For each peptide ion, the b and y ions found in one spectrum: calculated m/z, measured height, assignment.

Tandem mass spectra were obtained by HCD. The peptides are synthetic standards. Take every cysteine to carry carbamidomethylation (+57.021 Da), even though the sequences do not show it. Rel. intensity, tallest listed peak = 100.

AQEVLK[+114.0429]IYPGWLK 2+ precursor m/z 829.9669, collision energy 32
147.11[11] [y1]
200.10[43] [b2]
260.20[12] [y2]
329.15[56] [b3]
428.21[20] [b4]
446.28[5] [y3]
503.30[7] [y4]
541.30[9] [b5]
559.82[5] [y8++]
600.35[100] [y5]
616.36[5] [y9++]
763.41[55] [y6]
783.44[9] [b6]
876.50[39] [y7]
896.52[4] [b7]
1059.58[4] [b8]
1118.64[36] [y8]
1231.72[37] [y9]
1330.79[15] [y10]
1459.83[12] [y11]

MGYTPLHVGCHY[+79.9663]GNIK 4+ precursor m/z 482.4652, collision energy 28
147.11[24] [y1]
189.07[8] [b2]
260.20[5] [y2]
406.18[8] [y6++]
422.18[10] [y10+++]
431.26[4] [y4]
492.23[42] [y12+++]
514.70[12] [y8++]
525.91[29] [y13+++]
564.24[15] [y9++]
599.27[4] [y15+++]
632.77[56] [y10++]
674.29[11] [y5]
689.31[22] [y11++]
737.84[100] [y12++]
788.36[37] [y13++]
811.35[4] [y6]
1028.40[19] [y8]
1127.47[11] [y9]

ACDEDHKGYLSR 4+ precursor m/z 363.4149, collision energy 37
175.12[45] [y1]
232.08[3] [b2]
262.15[71] [y2]
347.10[2] [b3]
362.21[3] [y6++]
375.24[41] [y3]
430.74[14] [y7++]
488.25[2] [y8++]
538.30[16] [y4]
552.78[1] [y9++]
595.32[100] [y5]
610.29[1] [y10++]
723.41[39] [y6]
860.47[3] [y7]

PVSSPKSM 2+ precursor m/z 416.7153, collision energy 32
150.06[23] [y1]
197.13[36] [b2]
237.09[26] [y2]
284.16[10] [b3]
365.19[14] [y3]
371.19[14] [b4]
462.24[100] [y4]
468.25[6] [b5]
549.27[10] [y5]
636.30[39] [y6]
735.37[21] [y7]

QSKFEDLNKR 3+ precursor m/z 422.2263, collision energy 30
175.12[76] [y1]
209.13[13] [y3++]
216.10[4] [b2]
265.67[70] [y4++]
303.21[35] [y2]
323.19[24] [y5++]
387.71[9] [y6++]
417.26[100] [y3]
461.24[37] [y7++]
491.26[2] [b4]
525.29[15] [y8++]
530.34[30] [y4]
568.81[15] [y9++]
645.37[33] [y5]
735.33[4] [b6]
774.41[13] [y6]
921.48[13] [y7]

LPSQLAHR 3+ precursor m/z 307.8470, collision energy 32
156.59[7] [y2++]
175.12[78] [y1]
192.11[3] [y3++]
298.18[3] [b3]
312.18[44] [y2]
356.20[4] [y6++]
383.21[71] [y3]
426.23[6] [b4]
496.30[76] [y4]
624.36[28] [y5]
711.39[100] [y6]

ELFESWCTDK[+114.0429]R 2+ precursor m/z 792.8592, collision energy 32
175.12[17] [y1]
243.13[39] [b2]
390.20[6] [b3]
417.26[48] [y2]
532.28[10] [y3]
633.33[25] [y4]
793.36[81] [y5]
979.44[71] [y6]
1066.47[100] [y7]
1195.52[52] [y8]
1342.58[38] [y9]